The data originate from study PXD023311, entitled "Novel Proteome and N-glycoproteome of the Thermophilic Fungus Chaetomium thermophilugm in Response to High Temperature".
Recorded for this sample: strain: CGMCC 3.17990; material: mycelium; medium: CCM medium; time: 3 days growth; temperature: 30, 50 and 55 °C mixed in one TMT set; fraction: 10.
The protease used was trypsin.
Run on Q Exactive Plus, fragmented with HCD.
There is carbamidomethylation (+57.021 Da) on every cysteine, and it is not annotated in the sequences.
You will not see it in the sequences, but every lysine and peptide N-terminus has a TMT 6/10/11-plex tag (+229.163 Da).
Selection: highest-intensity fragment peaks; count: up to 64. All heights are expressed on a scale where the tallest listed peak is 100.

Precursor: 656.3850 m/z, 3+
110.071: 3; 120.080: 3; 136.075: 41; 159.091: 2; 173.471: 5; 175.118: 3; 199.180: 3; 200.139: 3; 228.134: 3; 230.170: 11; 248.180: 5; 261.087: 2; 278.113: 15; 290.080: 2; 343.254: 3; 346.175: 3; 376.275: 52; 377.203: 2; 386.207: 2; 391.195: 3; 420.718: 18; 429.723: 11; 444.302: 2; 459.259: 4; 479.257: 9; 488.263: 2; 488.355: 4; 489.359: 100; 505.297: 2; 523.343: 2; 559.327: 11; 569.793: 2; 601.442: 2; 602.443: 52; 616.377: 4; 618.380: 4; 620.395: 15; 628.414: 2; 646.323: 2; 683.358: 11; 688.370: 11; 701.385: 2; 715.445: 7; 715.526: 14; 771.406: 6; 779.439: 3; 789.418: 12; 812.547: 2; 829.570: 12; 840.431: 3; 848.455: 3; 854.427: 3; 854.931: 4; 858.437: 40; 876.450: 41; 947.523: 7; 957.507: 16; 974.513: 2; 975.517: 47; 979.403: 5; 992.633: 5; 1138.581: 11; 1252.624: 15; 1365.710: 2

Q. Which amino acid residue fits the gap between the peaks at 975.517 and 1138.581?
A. They sit 163.064 apart, and that matches tyrosine (Y) (residue mass 163.063).

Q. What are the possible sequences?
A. LTDETSVYNLILK
Certainty: 99%
Close rivals: none in contention

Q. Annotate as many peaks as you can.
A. 376.275 y1+ | 489.359 y2+ | 602.443 y3+ | 715.526 y4+ | 829.570 y5+ | 992.633 y6+ | 343.254 b1+ | 444.302 b2+ | 559.327 b3+ | 688.370 b4+ | 789.418 b5+ | 876.450 b6+ | 975.517 b7+ | 1138.581 b8+ | 1252.624 b9+ | 1365.710 b10+ | 812.547 y5-NH3+ | 771.406 b5-H2O+ | 858.437 b6-H2O+ | 957.507 b7-H2O+ | 848.455 a6+ | 947.523 a7+ | 200.139 int NL-CO | 228.134 int NL | 278.113 int YN | 391.195 int YNL | 136.075 Imm-Y | 230.170 whole tag

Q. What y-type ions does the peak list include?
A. y1, y2, y3, y4, y5 and y6.

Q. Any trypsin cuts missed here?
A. None.

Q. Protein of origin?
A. Eukaryotic translation initiation factor 3 subunit C (NIP1, G0SFL2, Chaetomium thermophilum), residues 399 to 411.

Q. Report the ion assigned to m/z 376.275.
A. m/z 376.275: y1+, the last residue (K), charge 1+.